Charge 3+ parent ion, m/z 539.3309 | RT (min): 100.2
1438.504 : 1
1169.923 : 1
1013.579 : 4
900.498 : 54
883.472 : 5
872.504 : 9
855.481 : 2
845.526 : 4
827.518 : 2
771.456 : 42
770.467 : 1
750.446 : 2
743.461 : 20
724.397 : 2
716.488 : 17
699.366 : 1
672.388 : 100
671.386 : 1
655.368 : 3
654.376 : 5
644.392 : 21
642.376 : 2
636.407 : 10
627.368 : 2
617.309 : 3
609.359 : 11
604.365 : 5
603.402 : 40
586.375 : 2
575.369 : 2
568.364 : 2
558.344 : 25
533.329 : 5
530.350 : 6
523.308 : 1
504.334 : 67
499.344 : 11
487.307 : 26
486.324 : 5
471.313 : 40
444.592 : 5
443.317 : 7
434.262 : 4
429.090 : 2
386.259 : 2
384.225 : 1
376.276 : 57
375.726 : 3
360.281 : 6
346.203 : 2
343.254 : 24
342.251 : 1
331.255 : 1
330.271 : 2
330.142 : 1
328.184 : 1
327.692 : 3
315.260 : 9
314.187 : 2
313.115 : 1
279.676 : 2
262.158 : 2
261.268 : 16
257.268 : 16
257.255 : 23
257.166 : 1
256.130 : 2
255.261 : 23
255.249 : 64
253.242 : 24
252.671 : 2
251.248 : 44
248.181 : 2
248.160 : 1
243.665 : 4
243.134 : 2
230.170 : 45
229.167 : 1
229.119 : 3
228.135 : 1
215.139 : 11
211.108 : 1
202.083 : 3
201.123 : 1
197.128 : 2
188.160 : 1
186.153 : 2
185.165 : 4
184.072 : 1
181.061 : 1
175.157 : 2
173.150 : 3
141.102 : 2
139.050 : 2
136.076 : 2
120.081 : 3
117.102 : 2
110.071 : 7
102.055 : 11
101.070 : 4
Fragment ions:
y1 +K[+229.1629]: 376.276
y2 +Q: 504.334
y2^2: 252.671
y3 +V: 603.402
y4 +I: 716.488
y5 +E: 845.526
b1 +[+229.1629]-L: 343.254
b2 +Q: 471.313
b3 +S: 558.344
b4 +N: 672.388
b5 +V: 771.456
b6 +E: 900.498
b7 +I: 1013.579
y2-H2O: 486.324
y2-NH3: 487.307
y3-NH3: 586.375
y5-H2O: 827.518
b4-H2O: 654.376
b4-NH3: 655.368
b6-NH3: 883.472
a1: 315.260
a2: 443.317
a3: 530.350
a4: 644.392
a5: 743.461
a6: 872.504
parent-H2O^3: 533.329
internal-SN-H2O: 184.072
internal-VE-CO: 201.123
internal-SN: 202.083
internal-VE-H2O: 211.108
internal-EI-CO: 215.139
internal-VQ: 228.135
internal-VE: 229.119
internal-EI: 243.134
internal-QSN: 330.142
Q immonium: 101.070
E immonium: 102.055
whole tag: 230.170
Suggested sequence: [+229.1629]-LQSNVEIVQK[+229.1629]
Certainty: near certain, 99%
Modifications: a TMT 6/10/11-plex tag on the N-terminus and a TMT 6/10/11-plex tag on K10; Chemical formula: C66[13C]8H128N16[15N]2O21; Monoisotopic mass: 1614.9711 Da; Mass error: -0.1 ppm; Intensity explained: 66%; Bond coverage: 9 of 9; Protein match: Aconitase 2, mitochondrial (A0A3Q2FJS2); Location: 41-50; Precursor neutral mass: 1614.971 Da; Order not fixed by the main ion series: none

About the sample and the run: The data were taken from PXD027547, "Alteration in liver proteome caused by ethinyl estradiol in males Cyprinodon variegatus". In terms of species, the sample is from Cyprinodon variegatus. The sample: run type: fraction series; material: liver; sex: male; TMT mix: 5 ethinyl estradiol 100 ng/L pools and 5 solvent control (DMSO) pools; time: 7 days exposure. The digesting enzyme was trypsin. Data were collected on LTQ Orbitrap Elite.